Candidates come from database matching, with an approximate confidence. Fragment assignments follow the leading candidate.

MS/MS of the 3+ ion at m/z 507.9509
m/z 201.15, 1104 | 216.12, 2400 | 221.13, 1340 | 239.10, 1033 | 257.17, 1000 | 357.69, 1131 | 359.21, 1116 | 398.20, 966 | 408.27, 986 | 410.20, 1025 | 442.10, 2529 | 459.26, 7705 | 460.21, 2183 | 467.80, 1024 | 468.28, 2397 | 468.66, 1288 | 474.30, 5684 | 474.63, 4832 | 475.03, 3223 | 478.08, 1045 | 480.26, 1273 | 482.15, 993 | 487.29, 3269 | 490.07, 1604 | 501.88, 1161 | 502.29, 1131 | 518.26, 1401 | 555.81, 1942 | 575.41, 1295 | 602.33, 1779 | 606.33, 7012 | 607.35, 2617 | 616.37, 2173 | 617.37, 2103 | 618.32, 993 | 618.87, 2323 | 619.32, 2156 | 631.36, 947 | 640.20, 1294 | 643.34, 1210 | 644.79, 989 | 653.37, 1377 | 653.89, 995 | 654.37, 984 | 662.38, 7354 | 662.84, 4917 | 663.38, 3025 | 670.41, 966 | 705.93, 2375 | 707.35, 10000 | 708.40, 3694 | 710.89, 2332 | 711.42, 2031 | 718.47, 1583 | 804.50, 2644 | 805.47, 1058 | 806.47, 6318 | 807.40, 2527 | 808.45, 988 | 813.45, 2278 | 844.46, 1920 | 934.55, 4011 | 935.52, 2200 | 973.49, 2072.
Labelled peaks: 707.35 (y6) | 459.26 (y4) | 662.38 (y12²⁺) | 606.33 (y5) | 806.47 (y7) | 474.30 (y13³⁺) | 934.55 (y8) | 708.40 (y6 iso1) | 607.35 (y5 iso1) | 807.40 (y7 iso1) | 710.89 (y13²⁺) | 618.87 (y11²⁺) | 935.52 (y8 iso1) | 575.41 (y10²⁺) | 502.29 (parent-H2O³⁺) | 467.80 (y8²⁺) | 408.27 (b8²⁺)
Putative peptide: TPSSSKKVTFGLNR (prob. 99%)
Formula: C66H112N20O21 | Monoisotopic mass: 1520.8311 Da | Precursor mass error: -0.1 ppm | Bonds covered: 9 of 13 | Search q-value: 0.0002 | From protein: Ribosomal RNA processing protein 1 homolog B (RRP1B, Q14684) | Order not shown by the fragments: S5-K6, G11-R14

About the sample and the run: Sample: Homo sapiens. Recorded for this sample: strain: HEK293A; material: cells; genotype: co-transfected NTD-RRP1B and CTD-PP1g split TurboID; treatment: biotin labeling; time: 4 h biotin labeling; extract: streptavidin affinity purification, on-bead digestion. Digestion enzyme: trypsin. Mass spectrometer LTQ Orbitrap, fragmentation HCD. Low-resolution MS/MS; allow 0.5 m/z on fragment masses.